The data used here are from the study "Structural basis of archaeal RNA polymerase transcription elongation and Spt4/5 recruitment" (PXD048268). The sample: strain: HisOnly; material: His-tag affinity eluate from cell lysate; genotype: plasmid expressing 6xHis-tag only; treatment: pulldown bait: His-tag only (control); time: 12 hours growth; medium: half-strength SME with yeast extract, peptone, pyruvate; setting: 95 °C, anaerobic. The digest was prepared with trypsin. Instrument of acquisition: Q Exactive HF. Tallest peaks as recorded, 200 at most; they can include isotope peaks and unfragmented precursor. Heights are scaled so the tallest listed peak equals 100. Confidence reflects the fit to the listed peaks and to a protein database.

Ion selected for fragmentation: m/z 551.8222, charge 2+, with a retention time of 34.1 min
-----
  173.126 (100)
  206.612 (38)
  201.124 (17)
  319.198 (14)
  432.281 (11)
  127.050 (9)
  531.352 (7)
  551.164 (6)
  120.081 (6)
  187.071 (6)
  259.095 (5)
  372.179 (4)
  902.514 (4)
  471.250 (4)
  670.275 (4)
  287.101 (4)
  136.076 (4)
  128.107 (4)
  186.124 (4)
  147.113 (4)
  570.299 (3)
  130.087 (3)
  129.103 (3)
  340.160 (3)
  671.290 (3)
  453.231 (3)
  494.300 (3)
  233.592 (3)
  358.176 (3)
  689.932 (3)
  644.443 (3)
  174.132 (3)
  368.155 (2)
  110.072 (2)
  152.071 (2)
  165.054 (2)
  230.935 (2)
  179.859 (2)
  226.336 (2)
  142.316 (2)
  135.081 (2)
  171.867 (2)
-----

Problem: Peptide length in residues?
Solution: Number of residues: 10.

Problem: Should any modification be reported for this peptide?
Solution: No, none to report.

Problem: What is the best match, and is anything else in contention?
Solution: SIEEIVITAK, probability 0.99

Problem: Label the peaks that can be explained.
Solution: 147.113 [y1], 319.198 [y3], 432.281 [y4], 531.352 [y5], 644.443 [y6], 902.514 [y8], 201.124 [b2], 129.103 [y1-H2O], 130.087 [y1-NH3], 173.126 [a2], 259.095 [internal EE], 372.179 [internal IEE]

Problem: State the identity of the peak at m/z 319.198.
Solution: Peak m/z 319.198 -> y3: the last 3 residues (TAK), charge 1+.